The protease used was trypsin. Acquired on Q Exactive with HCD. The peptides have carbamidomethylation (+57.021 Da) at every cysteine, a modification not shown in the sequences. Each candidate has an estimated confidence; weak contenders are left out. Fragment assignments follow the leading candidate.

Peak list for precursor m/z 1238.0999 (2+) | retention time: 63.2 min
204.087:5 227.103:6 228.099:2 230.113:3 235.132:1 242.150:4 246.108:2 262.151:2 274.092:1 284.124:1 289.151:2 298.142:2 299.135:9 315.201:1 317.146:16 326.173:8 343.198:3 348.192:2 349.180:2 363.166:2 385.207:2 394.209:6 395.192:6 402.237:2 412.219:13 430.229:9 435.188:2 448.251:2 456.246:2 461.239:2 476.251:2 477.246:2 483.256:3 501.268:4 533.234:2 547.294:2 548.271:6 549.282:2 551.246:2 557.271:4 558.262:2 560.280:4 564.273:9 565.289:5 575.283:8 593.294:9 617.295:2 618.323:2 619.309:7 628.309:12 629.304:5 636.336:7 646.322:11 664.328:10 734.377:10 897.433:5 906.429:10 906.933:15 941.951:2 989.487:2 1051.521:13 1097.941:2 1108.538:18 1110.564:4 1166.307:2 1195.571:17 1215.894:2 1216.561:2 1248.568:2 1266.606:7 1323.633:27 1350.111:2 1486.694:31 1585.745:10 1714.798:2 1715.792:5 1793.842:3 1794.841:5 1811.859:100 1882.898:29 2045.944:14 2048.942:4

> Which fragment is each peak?
262.151	y2
349.180	y3
477.246	y4
564.273	y5
734.377	y7
897.433	y8
1051.521	y10
1108.538	y11
1195.571	y12
1266.606	y13
1323.633	y14
1486.694	y15
1585.745	y16
1714.798	y17
1811.859	y18
906.429	y18^2
1882.898	y19
941.951	y19^2
2045.944	y20
246.108	b3
317.146	b4
430.229	b5
593.294	b6
664.328	b7
989.487	b10
1793.842	y18-18
1794.841	y18-17
228.099	b3-18
299.135	b4-18
412.219	b5-18
575.283	b6-18
646.322	b7-18
289.151	a4
402.237	a5
636.336	a7
227.103	internal PE
230.113	internal TGA
242.150	internal GAL
298.142	internal APE
326.173	internal PEV
343.198	internal TGAL
348.192	internal ALY
617.295	internal PEVYGA
906.933	y18^2+i

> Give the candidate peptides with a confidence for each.
STGALYAPEVYGASGPGYGISQSSR
Match confidence: almost certain
Next best: none found